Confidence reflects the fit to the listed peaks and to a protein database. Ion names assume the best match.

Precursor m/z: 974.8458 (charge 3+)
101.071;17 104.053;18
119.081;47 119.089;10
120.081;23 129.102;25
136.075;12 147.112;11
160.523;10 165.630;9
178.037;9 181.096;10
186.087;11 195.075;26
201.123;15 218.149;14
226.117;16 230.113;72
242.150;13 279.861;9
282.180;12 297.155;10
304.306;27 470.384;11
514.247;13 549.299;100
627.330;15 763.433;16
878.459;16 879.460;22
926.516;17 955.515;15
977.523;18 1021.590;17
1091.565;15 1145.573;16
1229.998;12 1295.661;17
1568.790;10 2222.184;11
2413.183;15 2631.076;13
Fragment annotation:
549.299 → y5
230.113 → b2
129.102 → y1-H2O
120.081 → immonium F
977.523 → y9
104.053 → immonium M
1295.661 → y12
101.071 → immonium Q
763.433 → y7
878.459 → y8
226.117 → internal-QP
627.330 → internal-PTLSDI
1091.565 → y10
201.123 → y2-NH3
955.515 → b9
218.149 → y2
514.247 → internal-PTLSD
282.180 → internal-LPA
136.075 → immonium Y
147.112 → y1
Sequence: TQPTLSDIVVTLVEMGFNVDTLPAYAK (fairly high)
PTMs: none | Molecular formula: C132H212N30O42S | Precursor mass error: +2.0 ppm | Species: Homo sapiens

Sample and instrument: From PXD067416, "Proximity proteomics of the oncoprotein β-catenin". This sample is of Homo sapiens origin. Sample details: strain: HEK293T; material: cells, streptavidin pull-down of biotinylated proteins; treatment: biotin; dose: 500 µM biotin; time: 3 h biotin labelling; medium: DMEM with 10% fetal bovine serum. The enzyme used for digestion was trypsin. Precursors were fragmented using HCD; instrument: LTQ Orbitrap Velos.